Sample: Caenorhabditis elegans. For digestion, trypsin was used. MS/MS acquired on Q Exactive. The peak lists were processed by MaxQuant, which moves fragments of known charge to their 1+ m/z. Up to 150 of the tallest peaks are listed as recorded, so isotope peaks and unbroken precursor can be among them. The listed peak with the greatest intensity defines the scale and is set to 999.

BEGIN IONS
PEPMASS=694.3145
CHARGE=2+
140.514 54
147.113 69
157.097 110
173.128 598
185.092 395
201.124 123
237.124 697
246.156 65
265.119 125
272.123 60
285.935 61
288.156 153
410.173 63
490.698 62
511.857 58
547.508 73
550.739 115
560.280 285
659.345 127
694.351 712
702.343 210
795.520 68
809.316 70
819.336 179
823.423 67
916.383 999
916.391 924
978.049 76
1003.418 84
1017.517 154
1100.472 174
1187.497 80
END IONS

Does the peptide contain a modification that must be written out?
Modifications to report: none.

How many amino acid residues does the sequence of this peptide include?
13 amino acid residues.

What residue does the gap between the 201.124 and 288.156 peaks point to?
Here the gap is 87.032, a match for serine (S) with its residue mass of 87.032.

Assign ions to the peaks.
- y1+, 147.113
- y7+, 819.336
- y7++, 410.173
- y8+, 916.391
- y9+, 1003.418
- y10+, 1100.472
- y10++, 550.739
- y11+, 1187.497
- b2+, 201.124
- b3+, 288.156
- a2+, 173.128
- int. SP-CO, 157.097
- int. SP, 185.092
- int. SPS, 272.123

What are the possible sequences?
SISPSPPSDDEEK, 0.99

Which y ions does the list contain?
y1, y7, y8, y9, y10 and y11.

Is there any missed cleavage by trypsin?
There are none.